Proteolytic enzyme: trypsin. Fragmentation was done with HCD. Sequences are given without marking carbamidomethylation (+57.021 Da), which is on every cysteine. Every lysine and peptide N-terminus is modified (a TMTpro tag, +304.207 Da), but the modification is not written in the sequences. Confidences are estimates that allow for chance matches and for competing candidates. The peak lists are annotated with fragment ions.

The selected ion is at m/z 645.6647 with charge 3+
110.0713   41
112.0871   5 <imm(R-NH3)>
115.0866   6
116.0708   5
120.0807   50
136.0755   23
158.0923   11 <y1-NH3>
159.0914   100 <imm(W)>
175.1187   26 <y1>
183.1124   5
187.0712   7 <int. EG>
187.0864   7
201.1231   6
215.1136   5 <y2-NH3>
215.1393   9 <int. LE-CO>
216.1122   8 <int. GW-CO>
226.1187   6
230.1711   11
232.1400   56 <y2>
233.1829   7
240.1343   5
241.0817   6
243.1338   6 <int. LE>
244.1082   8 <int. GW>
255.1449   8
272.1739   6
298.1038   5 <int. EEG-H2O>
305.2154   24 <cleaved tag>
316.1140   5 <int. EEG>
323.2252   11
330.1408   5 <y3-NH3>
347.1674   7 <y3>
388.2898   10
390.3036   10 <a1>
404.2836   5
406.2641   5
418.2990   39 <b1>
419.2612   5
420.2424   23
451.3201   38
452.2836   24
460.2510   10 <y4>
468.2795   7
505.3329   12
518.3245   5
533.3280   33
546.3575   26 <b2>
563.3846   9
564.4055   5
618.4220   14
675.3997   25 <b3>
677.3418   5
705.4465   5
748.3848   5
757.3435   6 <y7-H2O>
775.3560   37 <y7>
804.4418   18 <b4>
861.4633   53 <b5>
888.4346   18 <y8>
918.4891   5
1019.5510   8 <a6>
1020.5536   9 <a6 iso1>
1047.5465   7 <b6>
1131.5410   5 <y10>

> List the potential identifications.
1. LQEEGWLEGELN(+0.98)GR (99%)

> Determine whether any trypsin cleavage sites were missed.
The peptide contains none.

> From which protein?
CD2-associated protein (CD2AP, Q9Y5K6), residues 32 to 45.